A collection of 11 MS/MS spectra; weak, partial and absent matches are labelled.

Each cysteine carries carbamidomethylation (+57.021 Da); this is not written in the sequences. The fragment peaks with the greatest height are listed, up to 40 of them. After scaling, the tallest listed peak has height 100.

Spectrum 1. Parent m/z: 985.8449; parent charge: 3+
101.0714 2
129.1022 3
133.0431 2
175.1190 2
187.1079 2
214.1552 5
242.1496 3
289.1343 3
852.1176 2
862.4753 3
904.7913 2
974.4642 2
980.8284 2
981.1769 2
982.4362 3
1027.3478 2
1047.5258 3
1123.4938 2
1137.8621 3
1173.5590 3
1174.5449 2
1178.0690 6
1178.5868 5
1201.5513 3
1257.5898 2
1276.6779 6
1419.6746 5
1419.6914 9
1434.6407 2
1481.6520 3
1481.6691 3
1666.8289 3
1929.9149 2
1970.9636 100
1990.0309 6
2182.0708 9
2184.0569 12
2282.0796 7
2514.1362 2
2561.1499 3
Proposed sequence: EICPVTHKPAVYRDPITDIPYSNIR at M+1 (uncertain)
Fragment assignments: immonium C(cam) 133.0431, y1+ 175.1190, y7+ 862.4753, y22++ 1276.6779, b14+ 1666.8289, y17+ 1990.0309

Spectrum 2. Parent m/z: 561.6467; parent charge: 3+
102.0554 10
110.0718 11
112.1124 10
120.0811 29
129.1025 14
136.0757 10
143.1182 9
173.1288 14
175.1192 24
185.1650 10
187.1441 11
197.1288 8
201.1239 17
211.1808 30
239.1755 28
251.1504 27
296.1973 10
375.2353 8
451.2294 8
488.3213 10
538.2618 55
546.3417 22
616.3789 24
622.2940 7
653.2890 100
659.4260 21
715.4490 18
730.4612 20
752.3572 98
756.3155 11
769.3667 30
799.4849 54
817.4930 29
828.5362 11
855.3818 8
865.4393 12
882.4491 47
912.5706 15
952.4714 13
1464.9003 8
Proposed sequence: LHPVVLASIVDSFER at M+1 (secure)
Modifications: none | Formula: C77H124N20O22 | Matched intensity: 66% | From protein: Eukaryotic translation initiation factor 3 subunit F (EIF3F, A0A8V0ZBR5)
Fragment assignments: immonium E 102.0554, immonium H 110.0718, immonium F 120.0811, internal SI-CO 173.1288, y1+ 175.1192, internal PV 197.1288, internal SI 201.1239, b2+ 251.1504, internal PVV 296.1973, y3+ 451.2294, y4+ 538.2618, b5+ 546.3417, y5+ 653.2890, b6+ 659.4260, b7+ 730.4612, y6+ 752.3572, b8-H2O+ 799.4849, b8+ 817.4930, y7+ 865.4393, b9-H2O+ 912.5706, y8+ 952.4714

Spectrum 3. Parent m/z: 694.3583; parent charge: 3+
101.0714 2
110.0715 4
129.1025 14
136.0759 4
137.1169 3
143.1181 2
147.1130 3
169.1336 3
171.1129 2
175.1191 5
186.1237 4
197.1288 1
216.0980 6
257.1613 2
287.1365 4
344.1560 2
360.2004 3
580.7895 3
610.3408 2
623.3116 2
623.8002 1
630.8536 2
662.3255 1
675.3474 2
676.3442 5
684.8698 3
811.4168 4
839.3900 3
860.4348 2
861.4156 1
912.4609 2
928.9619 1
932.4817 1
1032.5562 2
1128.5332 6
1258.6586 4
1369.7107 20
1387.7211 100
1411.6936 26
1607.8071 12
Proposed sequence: TNAGKPVPSVSETSNHINAR at M+2 (secure)
Modifications: none | Formula: C86H143N29O31 | Matched intensity: 30% | From protein: Nuclear protein, coactivator of histone transcription (NPAT, A0A8V0XE31)
Fragment assignments: immonium H 110.0715, y1+ 175.1191, b2+ 216.0980, internal AGK 257.1613, b3+ 287.1365, b4+ 344.1560, y3+ 360.2004, y5+ 610.3408, y7+ 811.4168, b17++ 860.4348, y8+ 912.4609, y18++ 932.4817, y10+ 1128.5332, y13+ 1411.6936, y15+ 1607.8071

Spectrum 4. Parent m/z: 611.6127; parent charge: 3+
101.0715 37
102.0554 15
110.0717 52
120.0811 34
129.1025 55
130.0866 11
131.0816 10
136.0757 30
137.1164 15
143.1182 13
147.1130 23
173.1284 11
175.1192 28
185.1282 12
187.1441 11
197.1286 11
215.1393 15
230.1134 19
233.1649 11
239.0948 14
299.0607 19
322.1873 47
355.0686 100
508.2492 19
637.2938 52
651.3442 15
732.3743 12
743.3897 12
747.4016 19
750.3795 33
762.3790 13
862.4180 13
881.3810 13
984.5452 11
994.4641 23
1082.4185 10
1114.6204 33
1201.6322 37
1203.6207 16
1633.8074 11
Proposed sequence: SGDQLHNDSQIEADFR at M+1 (probable)
Modifications: none | Formula: C75H114N24O30 | Matched intensity: 35%
Fragment assignments: immonium Q 101.0715, immonium E 102.0554, immonium H 110.0717, immonium F 120.0811, y1+ 175.1192, y2+ 322.1873, y4+ 508.2492, y5+ 637.2938, y6-H2O+ 732.3743, y6+ 750.3795

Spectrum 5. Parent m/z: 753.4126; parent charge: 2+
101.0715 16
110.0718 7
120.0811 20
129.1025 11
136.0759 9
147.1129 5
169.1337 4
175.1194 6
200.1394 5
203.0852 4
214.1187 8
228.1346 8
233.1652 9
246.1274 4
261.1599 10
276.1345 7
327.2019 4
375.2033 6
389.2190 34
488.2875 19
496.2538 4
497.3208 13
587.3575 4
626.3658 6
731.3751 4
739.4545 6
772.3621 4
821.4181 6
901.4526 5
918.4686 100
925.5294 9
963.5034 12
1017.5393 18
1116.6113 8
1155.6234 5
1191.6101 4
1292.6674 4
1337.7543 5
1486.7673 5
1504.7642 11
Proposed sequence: LFQVVPGGGVQFEK at M+1 (probable)
Modifications: none | Formula: C71H109N17O19 | Matched intensity: 70% | From protein: UTP4 small subunit processome component (UTP4, A0A8V0XWI9)
Fragment assignments: immonium Q 101.0715, immonium F 120.0811, y1-H2O+ 129.1025, y1+ 147.1129, internal QV-CO 200.1394, internal GGV 214.1187, internal QV 228.1346, a2+ 233.1652, b2+ 261.1599, internal FQ 276.1345, internal QVV 327.2019, internal FQV 375.2033, b3+ 389.2190, b4+ 488.2875, internal PGGGVQ 496.2538, b5+ 587.3575, y8+ 821.4181, y9+ 918.4686, y10+ 1017.5393, y11+ 1116.6113

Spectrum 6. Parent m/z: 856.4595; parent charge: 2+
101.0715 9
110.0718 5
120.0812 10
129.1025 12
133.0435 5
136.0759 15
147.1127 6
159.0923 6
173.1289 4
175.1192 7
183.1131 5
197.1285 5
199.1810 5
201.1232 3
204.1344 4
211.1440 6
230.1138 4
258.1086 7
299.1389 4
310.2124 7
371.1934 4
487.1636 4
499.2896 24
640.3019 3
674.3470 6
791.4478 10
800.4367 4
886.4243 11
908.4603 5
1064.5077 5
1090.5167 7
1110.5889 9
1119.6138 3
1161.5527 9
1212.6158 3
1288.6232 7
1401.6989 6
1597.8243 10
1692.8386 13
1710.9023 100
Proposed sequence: IPVLNMQDSLTPPSAK at M+1 (probable)
Modifications: none | Formula: C75H127N19O24S | Matched intensity: 53%
Fragment assignments: immonium Q 101.0715, y1-H2O+ 129.1025, y1+ 147.1127, y2-NH3+ 201.1232, b2+ 211.1440, b3+ 310.2124, y5+ 499.2896, y8+ 800.4367, b11+ 1212.6158, y12+ 1288.6232, y13+ 1401.6989, y15+ 1597.8243, precursor+ 1710.9023

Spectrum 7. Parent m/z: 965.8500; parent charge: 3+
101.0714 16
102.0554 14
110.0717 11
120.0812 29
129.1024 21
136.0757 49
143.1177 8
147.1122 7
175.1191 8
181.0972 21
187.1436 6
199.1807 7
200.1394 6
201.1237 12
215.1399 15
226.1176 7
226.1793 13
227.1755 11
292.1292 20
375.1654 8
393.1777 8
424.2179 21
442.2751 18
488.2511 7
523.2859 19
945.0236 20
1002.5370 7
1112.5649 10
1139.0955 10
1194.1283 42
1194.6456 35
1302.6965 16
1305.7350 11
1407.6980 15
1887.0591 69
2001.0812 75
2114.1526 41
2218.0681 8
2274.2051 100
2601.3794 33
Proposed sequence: YQTLLCIN(+0.98)PPLFEVYQTLLSPARR at M+2 (uncertain) / YQTLLCINPPLFEVYQTLLSPARR at M+3 (outside chance)
A deamidated peptide is hard to tell from a heavier isotope of the unmodified one.
Fragment assignments (best match): immonium Q 101.0714, immonium E 102.0554, immonium F 120.0812, immonium Y 136.0757, y1+ 175.1191, b2+ 292.1292, b3-H2O+ 375.1654, b3+ 393.1777, b4-H2O+ 488.2511, y20++ 1194.6456, y16+ 1887.0591

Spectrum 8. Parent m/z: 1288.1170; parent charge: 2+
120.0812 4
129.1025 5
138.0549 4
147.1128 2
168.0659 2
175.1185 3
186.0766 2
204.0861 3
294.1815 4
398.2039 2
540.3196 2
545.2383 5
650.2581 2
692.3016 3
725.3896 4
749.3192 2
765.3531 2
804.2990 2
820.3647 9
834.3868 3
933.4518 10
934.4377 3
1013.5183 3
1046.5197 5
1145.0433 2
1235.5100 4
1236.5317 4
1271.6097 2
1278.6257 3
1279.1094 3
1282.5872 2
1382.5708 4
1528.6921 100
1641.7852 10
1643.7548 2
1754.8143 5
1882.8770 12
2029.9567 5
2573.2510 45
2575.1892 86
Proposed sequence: VADGMAFGALLPCEECKGQFVFK at M+1 (secure)
Modifications: only the fixed ones | Formula: C115H176N28O33S3 | Matched intensity: 49% | From protein: Poly [ADP-ribose] polymerase 1 (PARP1, P26446)
Fragment assignments: immonium F 120.0812, y1-H2O+ 129.1025, y1+ 147.1128, y2+ 294.1815, y4+ 540.3196, b6+ 545.2383, b7+ 692.3016, y6+ 725.3896, b8+ 749.3192, internal PCEECK 804.2990, b9+ 820.3647, b10+ 933.4518, y8+ 1013.5183, b11+ 1046.5197, y20++ 1145.0433, y10+ 1271.6097, precursor-H2O++ 1278.6257, precursor-NH3++ 1279.1094, y12+ 1528.6921, y13+ 1641.7852, y17+ 2029.9567

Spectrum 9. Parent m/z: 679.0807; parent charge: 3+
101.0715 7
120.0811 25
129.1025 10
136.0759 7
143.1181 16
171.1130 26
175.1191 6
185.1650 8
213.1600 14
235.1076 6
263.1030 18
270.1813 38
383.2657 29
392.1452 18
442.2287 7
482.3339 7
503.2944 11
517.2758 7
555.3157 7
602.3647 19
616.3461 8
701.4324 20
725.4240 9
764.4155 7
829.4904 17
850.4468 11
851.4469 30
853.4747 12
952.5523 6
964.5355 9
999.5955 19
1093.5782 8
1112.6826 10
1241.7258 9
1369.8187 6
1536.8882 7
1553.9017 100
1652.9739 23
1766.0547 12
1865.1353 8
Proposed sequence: not identified

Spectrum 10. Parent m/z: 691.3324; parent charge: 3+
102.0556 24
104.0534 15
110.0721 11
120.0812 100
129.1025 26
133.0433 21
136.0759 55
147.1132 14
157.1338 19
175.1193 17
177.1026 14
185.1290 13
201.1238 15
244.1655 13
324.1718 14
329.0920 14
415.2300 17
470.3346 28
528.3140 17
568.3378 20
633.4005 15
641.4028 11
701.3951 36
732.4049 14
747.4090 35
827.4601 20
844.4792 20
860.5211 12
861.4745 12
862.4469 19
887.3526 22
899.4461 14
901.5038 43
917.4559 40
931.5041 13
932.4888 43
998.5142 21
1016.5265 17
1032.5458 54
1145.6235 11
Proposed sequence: EGCTGSFTSIMGYLYHIK(+8.01) (probable)
Modifications: a heavy SILAC label on K18 | Formula: C86[13C]6H138N20[15N]2O28S2 | Matched intensity: 45% | From protein: Zinc finger protein 512 (ZNF512, A0A8V0Y7S3)
Fragment assignments: a1+ 102.0556, immonium M 104.0534, immonium H 110.0721, immonium F 120.0812, immonium C(cam) 133.0433, immonium Y 136.0759, internal SI 201.1238, b3-H2O+ 329.0920, y4+ 568.3378, y6-NH3+ 827.4601, y6+ 844.4792, y7+ 901.5038, y8+ 1032.5458, y9+ 1145.6235

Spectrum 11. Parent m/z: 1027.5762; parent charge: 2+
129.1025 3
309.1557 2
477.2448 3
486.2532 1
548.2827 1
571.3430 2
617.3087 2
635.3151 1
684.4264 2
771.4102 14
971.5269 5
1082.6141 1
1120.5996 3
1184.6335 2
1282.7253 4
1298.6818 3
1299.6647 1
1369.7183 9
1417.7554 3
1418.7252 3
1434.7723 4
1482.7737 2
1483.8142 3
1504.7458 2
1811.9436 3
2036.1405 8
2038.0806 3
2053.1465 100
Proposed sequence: LKSELIANNVSLPGGEQRK at M+1 (probable)
Modifications: none | Formula: C88H153N27O29 | Matched intensity: 26%
Fragment assignments: y1-H2O+ 129.1025, b5+ 571.3430, b6+ 684.4264, y7+ 771.4102, y9+ 971.5269, b10+ 1082.6141, y11+ 1184.6335, b12+ 1282.7253, y12+ 1298.6818, y13+ 1369.7183, y14+ 1482.7737, y17+ 1811.9436

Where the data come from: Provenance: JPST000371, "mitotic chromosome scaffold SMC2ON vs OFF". The sample originates from Gallus gallus. The study compares the protein composition of mitotic chromosome scaffolds from chicken cells with the condensin subunit SMC2 switched on or off. It uses SILAC labelling so that both conditions are mixed and quantified within the same runs. Mitotic chromosome scaffolds isolated from SILAC-labelled cells with SMC2 on or off, mixed, digested and analysed by LC-MS/MS with HCD on an LTQ Orbitrap Velos. Proteins were cut into peptides with trypsin. Data acquired on LTQ Orbitrap Velos.